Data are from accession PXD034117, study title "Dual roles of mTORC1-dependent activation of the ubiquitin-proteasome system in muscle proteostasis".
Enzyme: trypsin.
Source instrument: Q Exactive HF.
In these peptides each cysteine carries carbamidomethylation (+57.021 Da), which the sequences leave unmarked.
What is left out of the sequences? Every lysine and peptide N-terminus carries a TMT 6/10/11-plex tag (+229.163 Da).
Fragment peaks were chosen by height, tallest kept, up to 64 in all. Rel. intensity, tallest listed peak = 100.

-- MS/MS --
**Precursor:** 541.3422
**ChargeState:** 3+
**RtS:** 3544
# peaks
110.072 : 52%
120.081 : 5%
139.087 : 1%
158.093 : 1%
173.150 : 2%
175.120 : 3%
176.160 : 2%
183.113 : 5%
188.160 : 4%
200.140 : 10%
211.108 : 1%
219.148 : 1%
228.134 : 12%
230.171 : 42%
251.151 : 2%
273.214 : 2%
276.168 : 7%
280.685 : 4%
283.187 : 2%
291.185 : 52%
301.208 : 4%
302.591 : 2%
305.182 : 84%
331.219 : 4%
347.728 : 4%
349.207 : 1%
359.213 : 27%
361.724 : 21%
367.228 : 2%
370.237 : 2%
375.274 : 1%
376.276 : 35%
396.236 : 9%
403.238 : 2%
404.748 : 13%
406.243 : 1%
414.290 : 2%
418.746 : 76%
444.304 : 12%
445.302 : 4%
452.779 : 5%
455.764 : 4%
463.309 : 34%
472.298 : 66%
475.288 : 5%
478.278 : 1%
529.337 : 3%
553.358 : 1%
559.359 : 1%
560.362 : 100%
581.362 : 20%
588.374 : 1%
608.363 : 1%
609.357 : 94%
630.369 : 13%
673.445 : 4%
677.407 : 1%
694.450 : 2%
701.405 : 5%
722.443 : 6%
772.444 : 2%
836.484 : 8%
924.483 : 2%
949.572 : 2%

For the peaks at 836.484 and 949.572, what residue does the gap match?
Subtraction gives 113.088, which matches the residue mass of leucine or isoleucine (L/I) (113.084).

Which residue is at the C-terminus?
K (lysine).

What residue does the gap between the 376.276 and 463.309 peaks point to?
The gap amounts to 87.033; the matching residue is serine (S) at residue mass 87.032.

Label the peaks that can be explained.
376.276 is y_1 | 463.309 is y_2 | 560.362 is y_3 | 280.685 is y_3++ | 673.445 is y_4 | 359.213 is b_1 | 472.298 is b_2 | 609.357 is b_3 | 305.182 is b_3++ | 722.443 is b_4 | 361.724 is b_4++ | 836.484 is b_5 | 418.746 is b_5++ | 949.572 is b_6 | 475.288 is b_6++ | 445.302 is y_2-H2O | 331.219 is a_1 | 444.304 is a_2 | 581.362 is a_3 | 694.450 is a_4 | 200.140 is internal IN-CO | 228.134 is internal IN | 251.151 is internal LH | 478.278 is internal LHIN | 110.072 is H immonium | 230.171 is cleaved tag

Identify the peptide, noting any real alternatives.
{"ELHINLIPSK": 0.99}

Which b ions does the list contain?
b1, b2, b3, b4, b5 and b6.

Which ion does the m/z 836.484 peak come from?
m/z 836.484: b_5, the first 5 residues (ELHIN), charge 1+.

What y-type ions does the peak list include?
y1, y2, y3 and y4.